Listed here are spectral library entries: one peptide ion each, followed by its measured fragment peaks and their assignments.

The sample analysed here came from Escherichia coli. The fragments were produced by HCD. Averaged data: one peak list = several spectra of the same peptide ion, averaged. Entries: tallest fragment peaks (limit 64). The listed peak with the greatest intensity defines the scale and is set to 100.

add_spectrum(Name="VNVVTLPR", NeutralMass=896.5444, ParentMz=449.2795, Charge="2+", mz_array=[70.066, 72.082, 74.061, 84.045, 84.081, 86.097, 87.056, 88.040, 101.072, 104.053, 110.072, 116.071, 120.081, 129.102, 130.087, 132.077, 136.076, 138.066, 143.118, 147.113, 156.077, 157.097, 166.062, 169.098, 173.129, 175.120, 183.150, 185.165, 186.124, 187.144, 197.092, 201.124, 205.100, 211.144, 214.119, 215.141, 223.156, 226.119, 229.155, 233.140, 243.135, 251.151, 255.146, 261.135, 268.166, 272.172, 279.146, 313.188, 333.185, 334.187, 336.166, 357.250, 361.028, 363.025, 367.234, 372.225, 376.199, 380.194, 385.256, 444.222, 486.304, 585.373, 684.442, 798.483], intensity_array=[100, 99, 12, 10, 18, 97, 10, 7, 8, 7, 32, 28, 21, 20, 9, 12, 20, 9, 6, 13, 12, 17, 10, 12, 15, 11, 17, 9, 19, 8, 15, 18, 14, 13, 88, 8, 8, 7, 8, 12, 10, 16, 15, 59, 13, 10, 39, 18, 9, 16, 11, 20, 11, 19, 12, 8, 72, 7, 7, 7, 59, 58, 37, 11], label=["P immonium", "V immonium", "T immonium", "", "", "L/I immonium", "N immonium", "", "", "", "", "", "", "", "", "", "", "", "", "", "", "", "", "", "internal-VT-CO", "y1", "internal-LP-CO", "", "a2", "internal-TL-CO", "b2-NH3", "internal-VT", "", "internal-LP", "b2", "internal-TL", "", "", "", "", "", "", "y2-NH3", "", "", "y2", "", "b3", "", "", "", "", "", "", "", "", "", "", "y3", "", "y4", "y5", "y6", "y7"])
P(correct): 99%

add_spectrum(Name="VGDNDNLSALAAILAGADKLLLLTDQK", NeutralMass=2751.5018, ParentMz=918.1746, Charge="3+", mz_array=[200.140, 215.140, 228.135, 242.150, 257.162, 258.145, 272.125, 275.172, 327.204, 341.147, 343.200, 386.167, 390.200, 396.226, 402.127, 414.237, 456.174, 484.169, 491.248, 499.144, 501.195, 509.310, 535.761, 553.192, 570.217, 580.202, 581.187, 598.212, 598.357, 604.332, 612.228, 615.238, 629.255, 683.300, 693.411, 711.300, 717.417, 728.322, 749.948, 806.492, 830.503, 842.010, 877.529, 934.071, 943.587, 969.591, 1013.105, 1069.649, 1070.671, 1071.690, 1124.537, 1126.675, 1141.554, 1184.188, 1186.707, 1241.700, 1257.744, 1314.767, 1327.731, 1385.805, 1498.890, 1611.975, 1683.012, 1754.045], intensity_array=[11, 9, 11, 9, 20, 35, 23, 46, 15, 12, 12, 11, 19, 14, 17, 29, 11, 17, 38, 10, 27, 11, 14, 15, 14, 10, 14, 38, 10, 33, 12, 9, 10, 13, 12, 19, 29, 14, 17, 12, 22, 17, 31, 30, 18, 36, 100, 28, 16, 14, 9, 18, 17, 11, 18, 11, 15, 73, 13, 66, 54, 18, 15, 12], label=["internal-NL-CO", "internal-LT", "internal-NL", "internal-LAG", "y2-H2O", "y2-NH3", "b3", "y2", "internal-ALAA", "", "internal-SALA", "b4", "y3", "", "internal-GDND", "", "", "b5-NH3", "y4", "", "b5", "", "", "", "", "", "", "b6-NH3", "", "y5", "", "b6", "", "", "y13++", "b7-NH3", "y6", "b7", "y14++", "y15++", "y7", "y16++", "y17++", "y18++", "y8", "y19++", "y20++", "y21++", "", "y9", "", "y22++", "b12", "y23++", "y10", "", "y11", "y12", "", "y13", "y14", "y15", "y16", "y17"])
P(correct): 99%

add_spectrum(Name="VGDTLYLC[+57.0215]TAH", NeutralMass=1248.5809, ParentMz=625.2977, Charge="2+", mz_array=[87.080, 87.100, 101.071, 102.055, 104.053, 110.072, 112.087, 120.081, 129.102, 130.066, 130.087, 133.061, 136.076, 143.118, 147.113, 156.077, 157.097, 157.134, 169.097, 169.133, 171.113, 173.092, 175.119, 185.128, 187.108, 187.144, 189.087, 197.129, 199.181, 201.124, 207.113, 215.139, 217.081, 217.135, 227.114, 227.175, 228.135, 229.118, 235.107, 240.134, 245.130, 249.160, 256.092, 272.124, 273.121, 274.101, 285.134, 312.155, 328.161, 350.134, 355.161, 369.177, 373.172, 387.189, 395.202, 488.192, 601.276, 764.338, 801.353, 877.423, 878.452, 965.472, 978.470, 1150.513], intensity_array=[14, 13, 34, 24, 19, 60, 13, 78, 59, 15, 23, 16, 100, 33, 42, 85, 32, 41, 12, 16, 21, 22, 56, 20, 20, 24, 13, 14, 33, 23, 27, 25, 20, 29, 31, 15, 11, 14, 22, 16, 23, 12, 16, 34, 12, 24, 27, 12, 28, 20, 17, 19, 19, 14, 21, 43, 45, 66, 26, 22, 20, 21, 12, 18], label=["", "", "", "", "", "H immonium", "", "", "a2", "", "", "", "Y immonium", "", "", "y1", "b2", "", "", "", "", "", "", "", "", "", "", "", "", "", "", "", "", "", "y2", "", "", "", "", "", "", "", "internal-GDT-H2O", "b3", "", "internal-GDT", "", "", "y3", "", "b4-H2O", "", "b4", "internal-GDTL", "", "y4", "y5", "y6", "", "y7", "", "", "y8", "y10"])
P(correct): 99%

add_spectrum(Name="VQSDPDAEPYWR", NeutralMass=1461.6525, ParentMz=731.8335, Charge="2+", mz_array=[120.081, 129.102, 130.086, 136.076, 141.102, 147.113, 152.070, 171.076, 175.119, 194.082, 195.087, 198.088, 200.139, 211.108, 216.098, 228.134, 249.160, 261.123, 262.150, 268.165, 277.155, 284.124, 302.513, 313.114, 315.166, 331.125, 344.171, 349.184, 361.199, 376.222, 395.156, 406.203, 430.193, 447.264, 517.239, 526.179, 561.282, 604.288, 605.282, 613.342, 621.315, 625.844, 634.772, 638.777, 647.781, 648.282, 673.291, 750.356, 821.394, 936.425, 1033.474, 1148.498, 1153.616, 1235.533, 1346.557], intensity_array=[2, 5, 2, 8, 2, 3, 2, 2, 21, 8, 2, 3, 4, 24, 5, 44, 6, 2, 5, 2, 4, 5, 3, 5, 6, 6, 3, 4, 3, 3, 3, 4, 5, 2, 5, 2, 2, 10, 2, 3, 51, 22, 3, 3, 3, 3, 6, 7, 42, 8, 100, 6, 2, 32, 3], label=["", "", "", "Y immonium", "", "", "", "", "y1", "", "", "internal-QS-H2O", "a2", "b2-NH3", "internal-QS", "b2", "", "internal-PY", "", "", "", "internal-PDA", "", "internal-QSD-H2O", "b3", "internal-QSD", "y2-NH3", "", "y2", "", "", "", "b4", "", "y8++", "", "", "y4-NH3", "y4-NH3 iso1", "", "y4", "", "", "", "", "", "y11-H2O++", "y5", "y6", "y7", "y8", "y9", "", "y10", "y11-NH3"])
P(correct): 99%